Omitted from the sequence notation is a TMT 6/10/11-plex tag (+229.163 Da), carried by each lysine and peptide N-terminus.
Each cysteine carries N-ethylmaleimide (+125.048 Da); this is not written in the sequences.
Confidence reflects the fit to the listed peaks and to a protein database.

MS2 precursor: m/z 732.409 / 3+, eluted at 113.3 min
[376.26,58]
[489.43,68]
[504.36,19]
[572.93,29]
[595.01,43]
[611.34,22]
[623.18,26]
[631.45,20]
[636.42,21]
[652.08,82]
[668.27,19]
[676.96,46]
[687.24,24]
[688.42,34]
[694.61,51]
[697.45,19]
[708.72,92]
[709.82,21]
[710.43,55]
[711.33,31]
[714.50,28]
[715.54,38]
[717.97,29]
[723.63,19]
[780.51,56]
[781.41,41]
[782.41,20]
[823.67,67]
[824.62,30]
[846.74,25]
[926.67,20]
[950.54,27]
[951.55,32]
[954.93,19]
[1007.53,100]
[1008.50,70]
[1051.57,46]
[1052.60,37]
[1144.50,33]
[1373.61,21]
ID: NPGLVLCHGGIFTPFLR
Conf.: confident, 99%
Chemical formula: C100[13C]4H160N25[15N]O24S; Calculated mass: 2194.1924 Da; Cleavages seen: 10 of 16; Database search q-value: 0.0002; Species: Mus musculus; Order not shown by the fragments: P2-L4, F12-F15, L16-R17
Identified fragments:
| m/z | ion |
|---|---|
| 1007.53 | y9 |
| 708.72 | b11++ |
| 652.08 | b10++ |
| 1008.50 | y9 isotope |
| 823.67 | b6 or b13-H2O++ |
| 780.51 | y6 |
| 710.43 | b5 |
| 1051.57 | b7 |
| 595.01 | b8++ |
| 1052.60 | b7 isotope |
| 1144.50 | y10 |
| 711.33 | b5 isotope |
| 572.93 | y10++ |
| 950.54 | y8 |
| 623.18 | b9++ |
| 687.24 | y11++ |
| 611.34 | b4 |
| 926.67 | y16++ |
| 504.36 | y9++ |
| 954.93 | b15++ |

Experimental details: The sample derives from Mus musculus. Protease: trypsin. Acquisition details: instrument LTQ Orbitrap Velos, fragmentation CID. Fragments were measured at unit resolution, so match them within 0.5 m/z.